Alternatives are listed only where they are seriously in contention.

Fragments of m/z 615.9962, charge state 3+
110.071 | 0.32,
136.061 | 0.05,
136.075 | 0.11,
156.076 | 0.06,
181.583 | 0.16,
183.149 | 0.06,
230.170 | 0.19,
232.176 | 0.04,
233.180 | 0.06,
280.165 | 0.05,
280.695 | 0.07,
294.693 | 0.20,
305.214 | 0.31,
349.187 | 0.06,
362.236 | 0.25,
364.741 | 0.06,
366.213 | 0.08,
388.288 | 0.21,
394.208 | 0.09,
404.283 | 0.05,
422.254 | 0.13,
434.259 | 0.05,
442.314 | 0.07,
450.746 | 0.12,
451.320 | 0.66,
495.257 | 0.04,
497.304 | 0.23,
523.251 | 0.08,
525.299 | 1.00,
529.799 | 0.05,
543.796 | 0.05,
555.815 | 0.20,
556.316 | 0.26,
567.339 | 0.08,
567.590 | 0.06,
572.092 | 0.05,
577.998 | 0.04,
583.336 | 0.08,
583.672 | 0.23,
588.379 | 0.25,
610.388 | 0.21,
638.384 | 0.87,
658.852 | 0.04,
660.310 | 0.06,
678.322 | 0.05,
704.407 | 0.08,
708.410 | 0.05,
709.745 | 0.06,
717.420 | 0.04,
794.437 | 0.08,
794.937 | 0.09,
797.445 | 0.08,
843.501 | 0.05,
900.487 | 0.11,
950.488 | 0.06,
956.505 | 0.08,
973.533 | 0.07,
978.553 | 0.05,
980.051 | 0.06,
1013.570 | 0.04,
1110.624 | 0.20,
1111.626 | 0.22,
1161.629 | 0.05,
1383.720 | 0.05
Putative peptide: (+304.21)-GYIPLS(+79.97)NEHK(+304.21), probability 99%
Mods: a TMTpro tag on the N-terminus, phosphorylation on S6 and a TMTpro tag on K10 | Formula: C68[13C]14H131N16[15N]4O25P | Calculated monoisotopic mass: 1844.9683 Da | Mass error: -0.8 ppm | Share of listed intensity explained: 63% | Cleavages seen: 6 of 9 | Protein match: Uncharacterized protein (PF3D7_1025900, A0A143ZYA5) | Order not fixed by the main ion series: P4-N7
Fragment assignments:
110.071  immonium H
136.075  immonium Y
294.693  y2^2+
305.214  tag ion
362.236  b1
450.746  y5-98^2+
451.320  y1
497.304  a2
525.299  b2
555.815  y7-98^2+
556.316  y7-98^2+ iso1
583.336  prec-98^3+
588.379  y2
610.388  a3
638.384  b3
717.420  y3
900.487  y5-98
1013.570  y6-98
1110.624  y7-98
1111.626  y7-98 iso1

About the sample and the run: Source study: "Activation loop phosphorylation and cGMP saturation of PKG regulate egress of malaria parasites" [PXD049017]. Taxon: Plasmodium falciparum 3D7. The peptides come from proteins digested with trypsin. Setup: Orbitrap Eclipse, HCD.